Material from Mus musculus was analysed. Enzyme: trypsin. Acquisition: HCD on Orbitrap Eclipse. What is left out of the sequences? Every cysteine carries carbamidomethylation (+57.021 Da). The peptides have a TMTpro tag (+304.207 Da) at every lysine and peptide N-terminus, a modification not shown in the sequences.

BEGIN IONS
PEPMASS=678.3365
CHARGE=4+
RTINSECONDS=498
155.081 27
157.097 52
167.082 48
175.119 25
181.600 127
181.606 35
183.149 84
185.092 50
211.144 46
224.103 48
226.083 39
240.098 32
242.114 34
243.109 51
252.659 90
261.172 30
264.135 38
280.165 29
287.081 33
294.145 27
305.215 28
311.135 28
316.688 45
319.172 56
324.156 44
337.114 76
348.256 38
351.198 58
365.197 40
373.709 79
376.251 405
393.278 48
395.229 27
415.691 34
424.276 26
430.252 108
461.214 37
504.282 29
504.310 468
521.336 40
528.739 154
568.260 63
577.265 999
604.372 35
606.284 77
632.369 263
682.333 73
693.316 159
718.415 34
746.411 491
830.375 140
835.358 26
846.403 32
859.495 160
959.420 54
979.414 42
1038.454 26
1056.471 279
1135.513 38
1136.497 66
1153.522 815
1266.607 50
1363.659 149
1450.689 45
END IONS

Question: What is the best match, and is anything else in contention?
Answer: AQQNLCSGPSPLPPEHSGTEGSR
How sure: 99%
Lower-ranked matches: none in contention

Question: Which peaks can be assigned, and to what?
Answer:
ion	m/z
y1 +R	175.119
y3 +GS	319.172
y6 +GTE	606.284
y7 +S	693.316
y8 +H	830.375
y8^2	415.691
y9 +E	959.420
y10 +P	1056.471
y10^2	528.739
y11 +P	1153.522
y11^2	577.265
y12 +L	1266.607
y13 +P	1363.659
y13^2	682.333
y14 +S	1450.689
y17^2 +SGP	846.403
b1 +A	376.251
b2 +Q	504.310
b3 +Q	632.369
b4 +N	746.411
b5 +L	859.495
y10-H2O	1038.454
y11-H2O	1135.513
y11-NH3	1136.497
y11-H2O^2	568.260
a1	348.256
a3	604.372
a4	718.415
internal-GP	155.081
internal-PS-CO	157.097
internal-PS-H2O	167.082
internal-PL-CO	183.149
internal-PS	185.092
internal-PL	211.144
internal-SGP-H2O	224.103
internal-SGP	242.114
internal-QN	243.109
internal-PPE	324.156
internal-PSPL	395.229
internal-PPEH	461.214
intact tag	305.215

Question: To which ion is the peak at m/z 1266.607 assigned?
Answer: m/z 1266.607 is labelled y12, which refers to the last 12 residues (LPPEHSGTEGSR), charge 1+.

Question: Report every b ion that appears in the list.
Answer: b1, b2, b3, b4 and b5.

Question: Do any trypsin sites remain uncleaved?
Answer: No site was missed.

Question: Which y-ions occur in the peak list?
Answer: y1, y3, y6, y7, y8, y9, y10, y11, y12, y13, y14 and y17.